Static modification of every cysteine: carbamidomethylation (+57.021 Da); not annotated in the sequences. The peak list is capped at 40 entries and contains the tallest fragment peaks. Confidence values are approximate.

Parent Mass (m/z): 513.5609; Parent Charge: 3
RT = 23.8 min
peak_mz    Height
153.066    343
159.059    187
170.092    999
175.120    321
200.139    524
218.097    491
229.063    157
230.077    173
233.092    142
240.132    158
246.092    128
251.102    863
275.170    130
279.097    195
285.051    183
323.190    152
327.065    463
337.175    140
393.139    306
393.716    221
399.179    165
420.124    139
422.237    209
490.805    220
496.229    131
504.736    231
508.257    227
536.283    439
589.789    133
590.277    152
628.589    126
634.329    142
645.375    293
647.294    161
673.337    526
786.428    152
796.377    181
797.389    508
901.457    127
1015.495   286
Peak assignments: 275.17 = y_2; 422.24 = y_3; 536.28 = y_4; 673.34 = y_5; 337.18 = y_5++; 786.43 = y_6; 393.72 = y_6++; 901.46 = y_7; 1015.50 = y_8; 508.26 = y_8++; 589.79 = y_9++; 647.29 = y_10++; 246.09 = b_2; 229.06 = b_2-NH3; 218.10 = a_2; 393.14 = internal DYN; 399.18 = internal HNF
Peptide matches: {"NMDYNDIHNFQK": "99%"}
Modified residues: none
Chemical formula: C66H95N19O22S
Explained intensity: 37%
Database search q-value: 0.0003

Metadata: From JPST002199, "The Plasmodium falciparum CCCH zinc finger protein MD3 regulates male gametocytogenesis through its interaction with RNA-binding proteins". The enzyme used for digestion was trypsin. Fragmentation was carried out by HCD.